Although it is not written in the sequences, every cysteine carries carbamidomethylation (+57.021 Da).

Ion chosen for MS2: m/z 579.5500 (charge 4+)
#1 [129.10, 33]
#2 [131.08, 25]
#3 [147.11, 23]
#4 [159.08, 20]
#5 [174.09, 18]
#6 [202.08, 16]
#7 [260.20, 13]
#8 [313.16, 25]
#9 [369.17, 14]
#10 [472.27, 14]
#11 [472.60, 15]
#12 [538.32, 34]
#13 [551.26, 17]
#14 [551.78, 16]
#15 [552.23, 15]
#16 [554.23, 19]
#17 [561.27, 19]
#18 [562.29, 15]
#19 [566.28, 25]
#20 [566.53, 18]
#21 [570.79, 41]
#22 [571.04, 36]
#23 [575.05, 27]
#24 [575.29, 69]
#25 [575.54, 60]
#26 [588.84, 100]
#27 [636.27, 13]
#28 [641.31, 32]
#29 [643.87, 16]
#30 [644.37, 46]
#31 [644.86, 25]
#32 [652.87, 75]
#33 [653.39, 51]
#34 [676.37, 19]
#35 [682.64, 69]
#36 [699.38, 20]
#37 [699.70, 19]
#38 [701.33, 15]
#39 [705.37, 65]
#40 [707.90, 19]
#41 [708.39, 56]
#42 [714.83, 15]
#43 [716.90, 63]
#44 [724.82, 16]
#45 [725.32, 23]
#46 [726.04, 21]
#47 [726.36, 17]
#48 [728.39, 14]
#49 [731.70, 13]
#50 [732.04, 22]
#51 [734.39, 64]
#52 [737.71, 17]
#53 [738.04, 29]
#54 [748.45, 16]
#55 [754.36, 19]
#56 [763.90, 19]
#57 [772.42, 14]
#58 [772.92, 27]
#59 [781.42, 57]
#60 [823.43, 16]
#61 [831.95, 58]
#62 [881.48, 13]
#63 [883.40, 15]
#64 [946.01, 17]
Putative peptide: NSSHQVTEQQTAQKFNNLLK, probability 0.99
PTMs: none
Formula: C98H159N31O34
Explained intensity: 54%
Bonds covered: 12 of 19
Measured neutral mass: 2314.171 Da
Residues the ladder does not order: H4-Q5, A12-L18
Interpreted peaks:
  588.84 y10²⁺
  652.87 y11²⁺
  575.29 p-NH3⁴⁺
  705.37 y18³⁺
  734.39 y19³⁺
  716.90 y12²⁺
  575.54 p-NH3⁴⁺ iso1
  831.95 y14²⁺
  781.42 y13²⁺
  708.39 y12-NH3²⁺
  538.32 y9²⁺
  129.10 y1-H2O
  772.92 y13-NH3²⁺
  575.05 p-H2O⁴⁺
  147.11 y1
  554.23 b5
  707.90 y12-H2O²⁺
  676.37 y17³⁺
  174.09 a2
  202.08 b2
  823.43 y14-NH3²⁺
  643.87 y11-H2O²⁺
  883.40 b8
  772.42 y13-H2O²⁺
  260.20 y2
  636.27 b6-NH3
  881.48 y15²⁺

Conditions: Sample details: run type: standard. The data were collected using HCD fragmentation. No biological sample was used; the peptides were synthesised.